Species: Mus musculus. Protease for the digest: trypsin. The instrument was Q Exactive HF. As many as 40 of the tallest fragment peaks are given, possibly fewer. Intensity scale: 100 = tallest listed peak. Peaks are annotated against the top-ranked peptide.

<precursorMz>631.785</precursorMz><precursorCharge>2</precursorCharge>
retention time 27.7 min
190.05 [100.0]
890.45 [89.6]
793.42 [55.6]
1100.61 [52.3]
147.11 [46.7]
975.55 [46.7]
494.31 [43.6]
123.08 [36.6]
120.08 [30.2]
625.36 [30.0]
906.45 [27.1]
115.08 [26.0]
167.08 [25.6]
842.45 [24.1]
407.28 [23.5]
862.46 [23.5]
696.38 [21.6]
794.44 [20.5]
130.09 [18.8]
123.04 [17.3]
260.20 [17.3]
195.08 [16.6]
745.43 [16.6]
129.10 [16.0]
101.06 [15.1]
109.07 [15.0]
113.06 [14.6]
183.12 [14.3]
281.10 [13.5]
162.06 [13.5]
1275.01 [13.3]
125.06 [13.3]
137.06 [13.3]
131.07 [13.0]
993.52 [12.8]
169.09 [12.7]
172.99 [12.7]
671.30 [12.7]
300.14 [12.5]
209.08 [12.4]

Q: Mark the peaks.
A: {"120.08": "imm F", "129.10": "y1-H2O", "130.09": "y1-NH3", "147.11": "y1", "162.06": "a1", "190.05": "b1", "260.20": "y2", "407.28": "y3", "494.31": "y4", "625.36": "y5", "671.30": "b6-H3PO4", "696.38": "y6", "793.42": "y7", "862.46": "y8-H3PO4", "975.55": "y9-H3PO4"}

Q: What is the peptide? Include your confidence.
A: (ac)-M(ox)LS(ph)PAMSFLK
P(correct): 99%

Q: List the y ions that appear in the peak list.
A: y1, y2, y3, y4, y5, y6 and y7.

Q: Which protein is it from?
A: Methylosome subunit pICln (Icln, P97506), residues 1 to 10; number of other genes with the same peptide: 1.